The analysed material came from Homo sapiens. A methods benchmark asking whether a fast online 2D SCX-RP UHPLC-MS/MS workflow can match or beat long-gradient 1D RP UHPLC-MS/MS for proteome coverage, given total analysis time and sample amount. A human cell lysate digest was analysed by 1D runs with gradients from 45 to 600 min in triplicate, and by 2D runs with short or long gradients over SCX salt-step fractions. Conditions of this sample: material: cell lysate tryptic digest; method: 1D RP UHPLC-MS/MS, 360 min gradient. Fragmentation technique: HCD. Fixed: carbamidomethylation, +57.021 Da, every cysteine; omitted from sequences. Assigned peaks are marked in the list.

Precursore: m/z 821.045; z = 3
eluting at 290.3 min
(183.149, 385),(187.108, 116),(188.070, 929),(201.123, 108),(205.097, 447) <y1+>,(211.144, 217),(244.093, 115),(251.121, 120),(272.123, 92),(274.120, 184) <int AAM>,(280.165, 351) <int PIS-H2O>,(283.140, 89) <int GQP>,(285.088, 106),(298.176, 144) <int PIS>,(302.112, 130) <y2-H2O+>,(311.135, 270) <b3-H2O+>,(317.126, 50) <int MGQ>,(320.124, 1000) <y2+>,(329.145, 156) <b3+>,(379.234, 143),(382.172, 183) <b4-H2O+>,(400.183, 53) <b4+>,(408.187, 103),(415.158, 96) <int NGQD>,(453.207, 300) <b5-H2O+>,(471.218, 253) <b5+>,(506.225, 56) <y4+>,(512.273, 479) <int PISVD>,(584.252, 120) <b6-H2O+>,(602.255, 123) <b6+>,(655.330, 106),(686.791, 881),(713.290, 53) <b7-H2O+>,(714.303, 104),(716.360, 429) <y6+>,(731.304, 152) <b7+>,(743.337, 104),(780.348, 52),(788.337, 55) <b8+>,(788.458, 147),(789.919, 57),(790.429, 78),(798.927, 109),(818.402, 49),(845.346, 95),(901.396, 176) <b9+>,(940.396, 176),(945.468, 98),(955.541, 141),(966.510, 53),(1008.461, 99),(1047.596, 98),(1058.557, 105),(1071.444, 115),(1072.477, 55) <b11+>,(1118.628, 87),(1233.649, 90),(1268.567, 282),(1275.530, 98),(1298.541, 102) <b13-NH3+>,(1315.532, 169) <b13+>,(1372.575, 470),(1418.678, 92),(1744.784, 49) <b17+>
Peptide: EAQAAMEGLNGQDLMGQPISVDW via the M+1 peak (0.60); alternatively EAQAAMEGLN(+0.98)GQDLMGQPISVDW (0.15); alternatively EAQAAMEGLNGQ(+0.98)DLMGQPISVDW (0.05); alternatively EAQAAMEGLNGQDLMGQ(+0.98)PISVDW (0.05)
Source protein: RNA-binding protein 8A (RBM8A, Q9Y5S9)
Organism: Homo sapiens
Precursor neutral mass: 2460.113 Da (M+1 peak)